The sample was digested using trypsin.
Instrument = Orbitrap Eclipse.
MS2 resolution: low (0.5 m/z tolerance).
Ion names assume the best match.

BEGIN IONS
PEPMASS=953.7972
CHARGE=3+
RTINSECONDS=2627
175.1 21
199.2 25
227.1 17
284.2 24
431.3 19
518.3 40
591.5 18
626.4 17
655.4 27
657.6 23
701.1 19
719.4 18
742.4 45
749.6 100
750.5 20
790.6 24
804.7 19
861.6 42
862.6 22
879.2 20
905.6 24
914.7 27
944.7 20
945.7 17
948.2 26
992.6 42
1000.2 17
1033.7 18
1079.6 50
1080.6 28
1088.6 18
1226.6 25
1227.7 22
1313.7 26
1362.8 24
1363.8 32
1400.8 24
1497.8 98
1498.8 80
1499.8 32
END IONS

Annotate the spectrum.
749.6 (y13^2+) | 1497.8 (y13) | 1498.8 (y13 isotope) | 1079.6 (y9) | 742.4 (y6) | 861.6 (b9) | 992.6 (y8) | 518.3 (y4) | 1080.6 (y9 isotope) | 655.4 (y5) | 948.2 (precursor-H2O^3+) | 1313.7 (y11) | 199.2 (b4^2+ or a2) | 1226.6 (y10) | 905.6 (y7) | 1362.8 (b15) | 790.6 (b8) | 284.2 (b3) | 1400.8 (y12) | 657.6 (y11^2+) | 862.6 (b9 isotope) | 1227.7 (y10 isotope) | 175.1 (y1) | 944.7 (b10-H2O) | 431.3 (y3) | 804.7 (y14-H2O^2+ or b25-H2O^3+) | 701.1 (y12^2+) | 1033.7 (b11) | 719.4 (b7) | 591.5 (b6) | 1000.2 (y19^2+)

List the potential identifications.
LLGLGHQAATAGGSQPSSFSSYSHSQQR
Est. probability: 0.99